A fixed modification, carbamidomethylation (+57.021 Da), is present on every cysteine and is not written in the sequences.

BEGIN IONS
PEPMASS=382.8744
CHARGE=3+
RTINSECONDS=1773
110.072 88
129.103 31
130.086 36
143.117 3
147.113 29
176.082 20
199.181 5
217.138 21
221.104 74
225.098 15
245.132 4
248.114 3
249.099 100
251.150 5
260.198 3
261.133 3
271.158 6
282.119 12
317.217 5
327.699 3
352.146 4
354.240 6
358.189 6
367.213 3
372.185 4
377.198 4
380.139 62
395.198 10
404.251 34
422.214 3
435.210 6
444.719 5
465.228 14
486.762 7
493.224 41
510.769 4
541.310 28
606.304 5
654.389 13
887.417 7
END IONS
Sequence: (pyro)-QHMLIHSGIK (99%)
PTMs: cyclisation to pyroglutamate on the N-terminus
Chemical formula: C51H83N15O13S
Calculated monoisotopic mass: 1145.6015 Da
Error: -0.2 ppm
Explained intensity: 89%
Source protein: Zinc finger and BTB domain-containing protein 44 (ZBTB44, Q8NCP5)
Location: 416-425
Precursor neutral mass: 1145.601 Da
Order not fixed by the main ion series: Q1-H2
Peak assignments: 147.11 [y1 +K]; 260.20 [y2 +I]; 317.22 [y3 +G]; 404.25 [y4 +S]; 541.31 [y5 +H]; 271.16 [y5++]; 654.39 [y6 +I]; 327.70 [y6++]; 249.10 [b2 +(pyro)-QH]; 380.14 [b3 +M]; 493.22 [b4 +L]; 606.30 [b5 +I]; 372.19 [b6++ +H]; 887.42 [b8 +SG]; 129.10 [y1-H2O]; 130.09 [y1-NH3]; 435.21 [b8-H2O++]; 221.10 [a2]; 352.15 [a3]; 465.23 [a4]; 377.20 [precursor-NH3+++]; 217.14 [int(ML-CO)]; 225.10 [int(HS)]; 245.13 [int(ML)]; 251.15 [int(IH)]; 282.12 [int(HSG)]; 110.07 [Imm-H]

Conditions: Sampled organism(s): Homo sapiens. Protease: trypsin. Peptide fragmentation: HCD.